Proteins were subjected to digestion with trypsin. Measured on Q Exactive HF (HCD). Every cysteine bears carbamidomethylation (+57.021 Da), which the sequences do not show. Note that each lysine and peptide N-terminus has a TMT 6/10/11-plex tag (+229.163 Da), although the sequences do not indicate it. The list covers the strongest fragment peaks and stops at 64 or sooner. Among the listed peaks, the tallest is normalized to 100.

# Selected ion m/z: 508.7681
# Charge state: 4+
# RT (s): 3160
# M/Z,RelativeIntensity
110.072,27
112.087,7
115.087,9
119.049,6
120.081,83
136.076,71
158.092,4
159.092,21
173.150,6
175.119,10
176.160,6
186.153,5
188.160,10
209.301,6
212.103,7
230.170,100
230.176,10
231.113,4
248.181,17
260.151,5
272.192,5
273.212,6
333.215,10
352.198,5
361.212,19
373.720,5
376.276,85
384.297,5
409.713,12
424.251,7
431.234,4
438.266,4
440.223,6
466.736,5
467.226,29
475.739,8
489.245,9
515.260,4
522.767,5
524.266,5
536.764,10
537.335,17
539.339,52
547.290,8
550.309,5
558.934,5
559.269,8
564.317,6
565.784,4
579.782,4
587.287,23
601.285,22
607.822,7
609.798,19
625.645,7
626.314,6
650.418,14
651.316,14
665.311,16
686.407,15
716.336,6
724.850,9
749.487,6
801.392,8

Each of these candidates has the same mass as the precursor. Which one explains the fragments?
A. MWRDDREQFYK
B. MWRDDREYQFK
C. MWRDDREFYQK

Option A: MWRDDREQFYK.

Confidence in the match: high
Assigned peaks:
m/z 112.087: imm(R-NH3)
m/z 120.081: imm(F)
m/z 136.076: imm(Y)
m/z 159.092: imm(W)
m/z 230.170: tag ion
m/z 333.215: a1
m/z 352.198: b3^2
m/z 361.212: b1
m/z 376.276: y1
m/z 409.713: b4^2
m/z 467.226: b5^2
m/z 536.764: b6-NH3^2
m/z 539.339: y2
m/z 547.290: b2
m/z 550.309: y6^2
m/z 601.285: b7-NH3^2
m/z 607.822: y7^2
m/z 609.798: b7^2
m/z 665.311: b8-NH3^2
m/z 686.407: y3
m/z 801.392: b4-NH3